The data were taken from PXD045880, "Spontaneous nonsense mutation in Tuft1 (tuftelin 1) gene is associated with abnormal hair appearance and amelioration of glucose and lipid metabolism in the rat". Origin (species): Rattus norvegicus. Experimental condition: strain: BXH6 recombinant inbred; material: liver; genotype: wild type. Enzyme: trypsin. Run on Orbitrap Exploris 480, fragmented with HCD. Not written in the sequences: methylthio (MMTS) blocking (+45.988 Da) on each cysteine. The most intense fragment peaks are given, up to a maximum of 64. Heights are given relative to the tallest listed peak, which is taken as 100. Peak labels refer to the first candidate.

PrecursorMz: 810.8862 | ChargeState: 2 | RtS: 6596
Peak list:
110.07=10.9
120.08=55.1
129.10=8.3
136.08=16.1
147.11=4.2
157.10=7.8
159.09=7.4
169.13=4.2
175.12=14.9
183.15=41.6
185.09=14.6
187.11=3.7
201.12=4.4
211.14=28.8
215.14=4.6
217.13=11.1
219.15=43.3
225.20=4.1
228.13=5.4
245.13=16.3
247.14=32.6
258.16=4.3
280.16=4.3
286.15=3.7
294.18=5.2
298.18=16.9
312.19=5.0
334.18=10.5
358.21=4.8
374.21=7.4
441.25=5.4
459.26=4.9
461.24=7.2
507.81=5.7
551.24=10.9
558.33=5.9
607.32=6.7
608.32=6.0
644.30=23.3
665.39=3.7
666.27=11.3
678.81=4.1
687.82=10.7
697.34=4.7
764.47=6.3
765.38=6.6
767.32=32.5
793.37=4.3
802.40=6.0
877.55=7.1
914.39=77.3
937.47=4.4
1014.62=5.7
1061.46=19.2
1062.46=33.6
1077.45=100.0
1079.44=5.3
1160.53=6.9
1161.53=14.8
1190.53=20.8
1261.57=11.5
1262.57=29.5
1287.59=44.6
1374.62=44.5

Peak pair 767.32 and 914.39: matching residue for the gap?
Measured gap 147.07 versus residue mass 147.07: a match to phenylalanine (F).

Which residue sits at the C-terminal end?
The residue is arginine (R).

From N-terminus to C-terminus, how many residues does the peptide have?
Its length is 13 residues.

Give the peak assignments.
175.12 (y1), 551.24 (y4), 666.27 (y5), 767.32 (y6), 914.39 (y7), 1077.45 (y8), 1190.53 (y9), 1287.59 (y10), 644.30 (y10++), 1374.62 (y11), 687.82 (y11++), 247.14 (b2), 334.18 (b3), 678.81 (y11-H2O++), 219.15 (a2), 157.10 (internal SP-CO), 183.15 (internal PI-CO), 185.09 (internal SP), 187.11 (internal VS), 211.14 (internal PI), 228.13 (internal NL), 280.16 (internal SPI-H2O), 298.18 (internal SPI), 374.21 (internal PIY), 461.24 (internal SPIY), 120.08 (immonium F), 136.08 (immonium Y)

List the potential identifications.
FVSPIYFTDCNLR
Reliability: secure, 99%